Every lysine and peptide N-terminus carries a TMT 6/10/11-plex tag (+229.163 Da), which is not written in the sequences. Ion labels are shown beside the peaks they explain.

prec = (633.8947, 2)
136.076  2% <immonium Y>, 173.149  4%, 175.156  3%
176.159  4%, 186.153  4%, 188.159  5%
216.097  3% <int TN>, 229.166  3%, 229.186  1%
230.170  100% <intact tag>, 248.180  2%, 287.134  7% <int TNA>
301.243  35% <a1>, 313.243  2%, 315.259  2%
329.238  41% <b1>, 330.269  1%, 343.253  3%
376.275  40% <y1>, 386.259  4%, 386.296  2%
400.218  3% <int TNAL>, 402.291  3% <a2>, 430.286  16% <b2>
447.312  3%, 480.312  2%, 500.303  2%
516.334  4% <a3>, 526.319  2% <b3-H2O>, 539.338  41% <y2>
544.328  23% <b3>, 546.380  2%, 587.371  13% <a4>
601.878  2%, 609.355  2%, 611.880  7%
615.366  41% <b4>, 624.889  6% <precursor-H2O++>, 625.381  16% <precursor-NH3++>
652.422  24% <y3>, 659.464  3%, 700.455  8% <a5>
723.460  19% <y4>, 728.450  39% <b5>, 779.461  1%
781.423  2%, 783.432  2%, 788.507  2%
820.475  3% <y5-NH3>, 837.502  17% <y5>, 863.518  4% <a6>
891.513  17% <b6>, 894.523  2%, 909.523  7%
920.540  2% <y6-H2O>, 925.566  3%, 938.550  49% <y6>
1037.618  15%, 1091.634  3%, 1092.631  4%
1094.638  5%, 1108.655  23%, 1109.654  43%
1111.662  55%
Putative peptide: VTNALYK (99%)
Modified residues: only the fixed ones
Monoisotopic mass: 1265.7749 Da
Mass error: -0.1 ppm
Share of listed intensity explained: 71%
Cleavages seen: 6 of 6
Residues the ladder does not order: none

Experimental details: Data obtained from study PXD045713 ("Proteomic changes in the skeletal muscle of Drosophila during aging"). The biological material was derived from Drosophila melanogaster. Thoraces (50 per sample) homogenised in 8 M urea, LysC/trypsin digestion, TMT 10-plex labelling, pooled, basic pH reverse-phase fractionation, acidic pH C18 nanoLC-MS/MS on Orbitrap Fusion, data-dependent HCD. The protease used was trypsin. MS2 spectra: HCD, acquired on Orbitrap Fusion.